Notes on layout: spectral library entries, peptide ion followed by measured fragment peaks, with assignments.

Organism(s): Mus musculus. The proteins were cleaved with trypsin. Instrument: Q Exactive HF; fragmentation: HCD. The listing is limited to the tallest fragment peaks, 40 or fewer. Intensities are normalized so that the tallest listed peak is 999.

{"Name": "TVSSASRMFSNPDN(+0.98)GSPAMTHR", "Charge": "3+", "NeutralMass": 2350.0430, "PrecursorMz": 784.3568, "mzs": [101.0713, 129.1021, 173.1286, 175.1190, 201.1236, 213.0870, 288.1562, 328.1143, 356.6819, 385.1351, 413.2277, 486.2238, 544.2657, 583.2573, 592.2618, 615.3039, 712.3560, 767.3611, 799.3911, 820.3998, 856.4093, 953.4253, 967.4593, 968.4332, 971.4367, 988.9363, 1032.4528, 1032.9641, 1054.4873, 1058.4684, 1058.9546, 1066.9672, 1067.4663, 1075.9733, 1086.4604, 1140.5475, 1168.5449, 1180.5175, 1183.5203, 1295.5291], "intensities": [52, 60, 999, 91, 359, 67, 46, 69, 214, 40, 45, 42, 67, 59, 275, 60, 488, 55, 71, 44, 285, 53, 70, 152, 260, 45, 71, 100, 101, 44, 40, 67, 202, 636, 104, 47, 342, 103, 153, 91], "label": ["", "", "a2", "y1", "b2", "int. PD", "b3", "int. PDN(+0.98)", "y6(2+)", "int. PDN(+0.98)G", "y3", "y9(2+)", "y4", "y11-H2O(2+)", "y11(2+)", "y5", "y6", "", "y7", "b8", "y8", "y17(2+)", "b9", "", "y9", "y18(2+)", "y19(2+)", "", "b10", "", "", "y20-H2O(2+)", "y20-NH3(2+)", "y20(2+)", "y10", "a11", "b11", "", "y11", ""]}
Posterior probability: 99%

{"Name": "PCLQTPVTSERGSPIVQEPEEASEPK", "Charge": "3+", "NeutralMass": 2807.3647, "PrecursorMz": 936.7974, "mzs": [126.0029, 147.1129, 173.0746, 201.0691, 242.1499, 244.1656, 314.1529, 331.1796, 360.1909, 442.2124, 460.2413, 525.2487, 526.2429, 543.2601, 552.3160, 553.3190, 580.2785, 581.2835, 716.3807, 886.4169, 918.4458, 918.6961, 930.7979, 961.9852, 1015.4487, 1035.5020, 1125.0685, 1125.5554, 1133.5707, 1135.0378, 1143.5074, 1184.0920, 1185.5518, 1239.6107, 1242.5852, 1248.1198, 1304.6615, 1356.1837, 1356.6626, 1380.7065], "intensities": [47, 47, 87, 318, 55, 308, 196, 64, 51, 226, 45, 192, 63, 181, 66, 67, 116, 210, 56, 232, 138, 71, 116, 49, 65, 73, 60, 50, 999, 180, 73, 399, 58, 73, 59, 122, 70, 67, 142, 64], "label": ["", "y1", "a2", "b2", "int. LQ", "y2", "b3", "", "", "b4", "y4", "b5-H2O", "", "b5", "", "", "", "", "", "y8", "", "", "precursor-H2O(3+)", "b18(2+)", "y9", "y19(2+)", "", "", "y21(2+)", "", "y10", "y22(2+)", "", "y23-NH3(2+)", "y11", "y23(2+)", "y24(2+)", "", "b13", ""]}
Posterior probability: 99%

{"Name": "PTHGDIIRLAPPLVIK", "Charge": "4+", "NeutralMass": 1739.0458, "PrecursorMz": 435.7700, "mzs": [110.0716, 120.0810, 129.1025, 130.0865, 147.1129, 157.1336, 168.5871, 185.1286, 185.1650, 201.1056, 211.1441, 213.1595, 229.1004, 254.6112, 260.1971, 297.4996, 310.2123, 335.1950, 358.8736, 359.2653, 362.1928, 412.7172, 438.7558, 445.7470, 448.2345, 472.3501, 502.2893, 504.7778, 523.8098, 528.8023, 537.8074, 540.2969, 569.4020, 586.3287, 586.8378, 691.4038, 723.3574, 739.4432, 824.4285, 895.4628], "intensities": [104, 95, 179, 214, 402, 164, 56, 125, 97, 722, 70, 66, 153, 58, 190, 58, 75, 74, 325, 137, 71, 112, 97, 92, 147, 98, 190, 106, 95, 52, 999, 221, 137, 169, 61, 64, 153, 48, 96, 156], "label": ["imm(H)", "", "y1-H2O", "y1-NH3", "y1", "int. LA-CO", "b3(2+)", "int. LA", "int. LV-CO", "", "int. PL", "int. LV", "", "b5(2+)", "y2", "b8(3+)", "int. PLV", "b9(3+)", "b10(3+)", "y3", "", "", "", "b8(2+)", "", "y4", "b9(2+)", "", "", "b10-H2O(2+)", "b10(2+)", "", "y5", "b11(2+)", "", "b13(2+)", "", "", "", ""]}
Posterior probability: 99%